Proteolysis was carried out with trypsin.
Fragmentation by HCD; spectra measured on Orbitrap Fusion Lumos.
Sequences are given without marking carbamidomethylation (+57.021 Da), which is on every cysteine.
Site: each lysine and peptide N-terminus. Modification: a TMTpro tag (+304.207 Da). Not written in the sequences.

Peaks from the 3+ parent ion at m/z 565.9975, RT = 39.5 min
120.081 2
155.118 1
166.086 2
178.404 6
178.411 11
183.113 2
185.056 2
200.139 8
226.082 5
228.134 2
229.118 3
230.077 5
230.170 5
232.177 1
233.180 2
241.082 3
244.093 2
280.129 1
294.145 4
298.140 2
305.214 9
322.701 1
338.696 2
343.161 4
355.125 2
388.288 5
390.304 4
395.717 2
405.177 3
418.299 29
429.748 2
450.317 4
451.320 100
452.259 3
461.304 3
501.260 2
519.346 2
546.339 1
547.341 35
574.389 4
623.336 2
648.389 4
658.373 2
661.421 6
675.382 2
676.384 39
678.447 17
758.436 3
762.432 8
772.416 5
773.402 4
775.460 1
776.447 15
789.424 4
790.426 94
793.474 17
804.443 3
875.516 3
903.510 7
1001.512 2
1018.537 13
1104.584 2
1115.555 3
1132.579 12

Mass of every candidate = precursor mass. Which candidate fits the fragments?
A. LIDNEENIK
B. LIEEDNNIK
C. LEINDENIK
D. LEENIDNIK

Option D. Matched fragment ions of the b and y series: 5 for A, 5 for B, 6 for C and 10 for D.

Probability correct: 0.99
Explained peaks: 451.320 (y(1)) | 790.426 (b(4)) | 676.384 (b(3)) | 547.341 (b(2)) | 418.299 (b(1)) | 793.474 (y(4)) | 678.447 (y(3)) | 776.447 (y(4)-NH3) | 1018.537 (b(6)) | 1132.579 (b(7)) | 305.214 (tag ion) | 762.432 (a(4)) | 200.139 (int. NI-CO) | 903.510 (b(5)) | 661.421 (y(3)-NH3) | 230.077 (int. DN) | 226.082 (int. EN-H2O) | 772.416 (b(4)-H2O) | 773.402 (b(4)-NH3) | 343.161 (int. NID) | 390.304 (a(1)) | 648.389 (a(3)) | 229.118 (int. ID) | 1115.555 (b(7)-NH3) | 875.516 (a(5)) | 244.093 (int. EN) | 658.373 (b(3)-H2O) | 228.134 (int. NI) | 1001.512 (b(6)-NH3) | 519.346 (a(2)) | 1104.584 (a(7)) | 775.460 (y(4)-H2O)